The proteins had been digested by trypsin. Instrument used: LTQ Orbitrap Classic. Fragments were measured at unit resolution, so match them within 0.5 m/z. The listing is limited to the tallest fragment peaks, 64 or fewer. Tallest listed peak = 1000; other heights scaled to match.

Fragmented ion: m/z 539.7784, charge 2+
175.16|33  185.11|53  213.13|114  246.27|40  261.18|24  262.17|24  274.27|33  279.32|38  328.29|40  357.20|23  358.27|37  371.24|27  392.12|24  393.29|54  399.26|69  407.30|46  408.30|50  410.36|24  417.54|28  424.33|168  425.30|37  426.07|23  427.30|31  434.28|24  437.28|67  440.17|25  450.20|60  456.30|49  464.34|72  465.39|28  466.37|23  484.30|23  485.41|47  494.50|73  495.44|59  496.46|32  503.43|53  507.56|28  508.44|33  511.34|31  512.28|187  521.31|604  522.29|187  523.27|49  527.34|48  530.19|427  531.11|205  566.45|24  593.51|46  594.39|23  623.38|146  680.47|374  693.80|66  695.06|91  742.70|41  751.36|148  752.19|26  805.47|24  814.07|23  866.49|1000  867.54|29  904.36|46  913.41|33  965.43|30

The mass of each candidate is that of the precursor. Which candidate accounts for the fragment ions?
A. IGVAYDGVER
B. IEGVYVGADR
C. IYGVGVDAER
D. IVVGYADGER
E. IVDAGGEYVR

IVDAGGEYVR (E).

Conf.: near certain, 99%
Annotation: 175.16 = y1+ | 185.11 = a2+ | 213.13 = b2+ | 274.27 = y2+ | 328.29 = b3+ | 371.24 = a4+ | 399.26 = b4+ | 437.28 = y3+ | 456.30 = b5+ | 566.45 = y4+ | 623.38 = y5+ | 680.47 = y6+ | 751.36 = y7+ | 752.19 = y7+ 13C | 805.47 = b8+ | 866.49 = y8+ | 867.54 = y8+ 13C | 965.43 = y9+